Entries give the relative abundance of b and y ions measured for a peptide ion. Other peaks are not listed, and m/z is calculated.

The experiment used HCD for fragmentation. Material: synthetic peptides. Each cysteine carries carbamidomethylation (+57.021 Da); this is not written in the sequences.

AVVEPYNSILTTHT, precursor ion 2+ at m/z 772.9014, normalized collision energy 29
171.113	100	b2
257.124	16	y2
270.181	77	b3
358.172	10	y3
399.224	24	b4
459.220	25	y4
525.267	1	y9++
572.304	32	y5
573.793	77	y10++
638.314	4	y11++
659.340	1	b6
685.388	8	y6
772.420	20	y7
886.463	15	y8
1049.526	8	y9
1146.579	85	y10
1275.622	16	y11
1374.690	8	y12

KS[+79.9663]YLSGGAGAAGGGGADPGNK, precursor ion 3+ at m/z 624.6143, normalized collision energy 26
131.081	1	y2++
147.113	3	y1
261.156	2	y2
318.177	2	y3
329.661	3	y7++
358.172	4	y8++
386.683	7	y9++
415.230	82	y4
422.684	5	b8++
450.712	12	y11++
451.194	15	b9++
486.713	22	b10++
514.741	2	y13++
522.232	8	b11++
530.257	17	y5
550.742	3	b12++
572.248	4	b4
578.771	2	y15++
579.253	3	b13++
601.294	9	y6
607.281	2	y16++
607.764	2	b14++
636.274	3	b15++
658.315	22	y7
715.337	34	y8
772.358	44	y9
829.380	100	y10
844.360	8	b8
900.417	32	y11
901.382	42	b9
972.419	34	b10
1043.456	9	b11
1100.477	3	b12
1157.499	2	b13

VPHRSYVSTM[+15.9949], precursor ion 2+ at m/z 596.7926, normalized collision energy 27
166.053	71	y1
197.128	10	b2
267.101	30	y2
334.187	4	b3
354.133	26	y3
370.696	5	b6++
420.230	6	b7++
453.201	5	y4
463.746	6	b8++
490.288	4	b4
498.732	87	y8++
514.270	12	b9++
547.258	100	y9++
577.320	2	b5
740.384	19	b6
839.452	52	b7
859.398	10	y7
926.484	19	b8
996.457	24	y8
1027.532	27	b9
1093.510	7	y9

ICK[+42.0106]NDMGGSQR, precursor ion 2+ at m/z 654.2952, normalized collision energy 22
175.119	7	y1
274.122	44	b2
303.178	5	y2
390.210	5	y3
444.228	25	b3
447.231	12	y4
504.252	37	y5
517.738	21	y9++
558.270	7	b4
597.753	100	y10++
635.293	26	y6
673.297	16	b5
750.320	19	y7
804.338	10	b6
861.359	2	b7
864.363	50	y8
918.381	2	b8
1034.468	76	y9
1194.499	5	y10

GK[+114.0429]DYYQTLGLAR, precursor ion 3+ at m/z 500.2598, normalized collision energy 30
175.119	14	y1
246.156	6	y2
265.176	2	y5++
300.167	4	b2
359.240	7	y3
415.194	7	b3
416.262	100	y4
435.193	2	b6++
485.717	3	b7++
529.346	38	y5
578.257	15	b4
630.393	47	y6
758.452	15	y7
869.379	5	b6
970.427	6	b7

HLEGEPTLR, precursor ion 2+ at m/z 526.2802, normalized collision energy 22
175.119	2	y1
251.150	70	b2
380.193	9	b3
457.751	5	y8++
486.303	16	y4
566.257	12	b5
672.367	25	y6
801.410	100	y7
877.441	2	b8
914.494	36	y8

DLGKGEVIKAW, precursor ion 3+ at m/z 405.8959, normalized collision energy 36
205.097	73	y1
229.118	21	b2
276.134	43	y2
286.140	100	b3
404.229	88	y3
414.235	8	b4
465.774	5	y8++
471.256	19	b5
494.285	5	y9++
517.313	36	y4
600.299	11	b6
616.382	7	y5
802.446	10	y7

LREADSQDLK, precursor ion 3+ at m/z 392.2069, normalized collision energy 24
147.113	42	y1
200.121	10	b3++
235.640	11	b4++
260.197	100	y2
270.192	24	b2
293.153	43	b5++
295.661	12	y5++
336.669	19	b6++
375.224	71	y3
399.235	54	b3
458.212	3	b8++
470.272	71	b4
503.282	34	y4
531.265	22	y9++
585.299	100	b5
590.314	80	y5
672.331	27	b6
705.341	26	y6
915.417	8	b8

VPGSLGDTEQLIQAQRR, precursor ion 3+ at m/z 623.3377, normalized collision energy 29
175.119	3	y1
197.128	6	b2
341.182	3	b4
506.804	3	y8++
571.325	2	y9++
621.849	20	y10++
679.363	6	y11++
707.873	53	y12++
764.416	20	y13++
807.932	30	y14++
836.442	100	y15++
884.969	32	y16++

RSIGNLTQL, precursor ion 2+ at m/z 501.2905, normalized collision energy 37
132.102	17	y1
244.140	5	b2
260.160	5	y2
264.648	1	b5++
357.224	10	b3
371.714	4	b7++
414.246	14	b4
528.289	100	b5
641.373	30	b6
742.421	17	b7
870.479	7	b8